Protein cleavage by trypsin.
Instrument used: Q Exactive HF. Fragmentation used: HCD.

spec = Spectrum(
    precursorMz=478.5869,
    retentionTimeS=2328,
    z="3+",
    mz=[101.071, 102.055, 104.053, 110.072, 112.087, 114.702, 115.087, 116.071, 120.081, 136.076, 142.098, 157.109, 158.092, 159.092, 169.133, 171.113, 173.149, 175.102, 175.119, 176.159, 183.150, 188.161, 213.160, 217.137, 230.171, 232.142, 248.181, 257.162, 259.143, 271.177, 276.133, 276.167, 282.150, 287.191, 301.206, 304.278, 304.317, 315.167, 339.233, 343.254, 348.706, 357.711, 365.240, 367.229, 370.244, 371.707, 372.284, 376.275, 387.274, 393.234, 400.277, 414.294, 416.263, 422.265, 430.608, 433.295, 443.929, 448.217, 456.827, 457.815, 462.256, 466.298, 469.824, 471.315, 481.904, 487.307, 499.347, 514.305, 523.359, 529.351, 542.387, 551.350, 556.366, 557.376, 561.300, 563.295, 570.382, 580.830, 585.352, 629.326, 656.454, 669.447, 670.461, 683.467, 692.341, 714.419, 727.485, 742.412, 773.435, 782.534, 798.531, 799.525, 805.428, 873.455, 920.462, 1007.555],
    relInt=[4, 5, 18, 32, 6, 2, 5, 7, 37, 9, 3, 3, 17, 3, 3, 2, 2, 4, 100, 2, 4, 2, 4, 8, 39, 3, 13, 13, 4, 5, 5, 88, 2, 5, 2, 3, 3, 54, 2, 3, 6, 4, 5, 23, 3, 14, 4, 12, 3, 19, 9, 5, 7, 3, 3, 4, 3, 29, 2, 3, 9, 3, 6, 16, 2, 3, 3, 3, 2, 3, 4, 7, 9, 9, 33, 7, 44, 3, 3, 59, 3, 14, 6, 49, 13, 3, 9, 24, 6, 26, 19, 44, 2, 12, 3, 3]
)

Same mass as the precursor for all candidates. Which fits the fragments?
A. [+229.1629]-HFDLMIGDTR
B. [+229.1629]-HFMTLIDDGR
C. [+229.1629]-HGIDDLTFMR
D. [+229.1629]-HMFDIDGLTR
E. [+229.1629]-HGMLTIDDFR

A, [+229.1629]-HFDLMIGDTR. The counts of b and y ions that match are 14 for A, 5 for B, 2 for C, 5 for D and 2 for E.

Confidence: firm, 99%
Peaks accounted for:
y1+	175.119
y2+	276.167
y4+	448.217
y5+	561.300
y6+	692.341
y7+	805.428
y8+	920.462
b1+	367.229
b2+	514.305
b3+	629.326
b3++	315.167
b4+	742.412
b4++	371.707
b5+	873.455
y1-H2O+	157.109
y1-NH3+	158.092
y2-NH3+	259.143
a1+	339.233
a4+	714.419
internal IG	171.113
imm(M)	104.053
imm(H)	110.072
imm(R-NH3)	112.087
imm(F)	120.081
cleaved tag	230.171